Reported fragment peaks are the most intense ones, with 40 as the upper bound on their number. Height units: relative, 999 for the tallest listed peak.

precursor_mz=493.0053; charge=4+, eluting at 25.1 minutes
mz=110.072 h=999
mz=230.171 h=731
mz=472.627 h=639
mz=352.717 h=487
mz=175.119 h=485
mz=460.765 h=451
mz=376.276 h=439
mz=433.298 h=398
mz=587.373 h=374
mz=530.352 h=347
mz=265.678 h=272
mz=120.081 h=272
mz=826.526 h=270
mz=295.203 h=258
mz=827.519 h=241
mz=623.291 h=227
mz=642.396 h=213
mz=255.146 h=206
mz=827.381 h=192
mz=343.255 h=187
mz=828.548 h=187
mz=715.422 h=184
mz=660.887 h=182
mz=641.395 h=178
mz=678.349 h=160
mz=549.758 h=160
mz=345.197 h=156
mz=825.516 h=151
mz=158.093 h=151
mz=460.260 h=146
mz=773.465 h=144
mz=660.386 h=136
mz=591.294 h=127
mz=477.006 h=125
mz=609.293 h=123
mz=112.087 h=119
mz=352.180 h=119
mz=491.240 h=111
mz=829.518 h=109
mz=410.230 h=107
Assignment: [TMT6plex]-RSDDM[Oxidation]FTFHGPGK[TMT6plex]
Certainty: 0.99
Also possible: -
PTMs: a TMT 6/10/11-plex tag on the N-terminus, oxidation on M5 and a TMT 6/10/11-plex tag on K13
Chemical formula: C81[13C]8H135N21[15N]2O25S
Monoisotopic mass: 1967.9929 Da
Error: -0.4 ppm
Share of listed intensity explained: 43%
Cleavages seen: 7 of 12
Precursor neutral mass: 1967.992 Da
Fragment annotation:
m/z 110.072: H immonium
m/z 112.087: R-NH3 immonium
m/z 120.081: F immonium
m/z 230.171: intact tag
m/z 265.678: y3++
m/z 352.180: b4++
m/z 376.276: y1
m/z 433.298: y2
m/z 477.006: prec-CH4SO++++
m/z 530.352: y3
m/z 549.758: b7++
m/z 587.373: y4
m/z 623.291: b8++

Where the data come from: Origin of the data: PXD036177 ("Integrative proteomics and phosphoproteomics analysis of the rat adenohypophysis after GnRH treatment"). Organism of origin: Rattus norvegicus. Recorded for this sample: material: adenohypophysis; multiplexed conditions: negative control and GnRH (gonadorelin) treated. Digest: trypsin. Peptides were fragmented with HCD and the spectra were recorded on Q Exactive HF.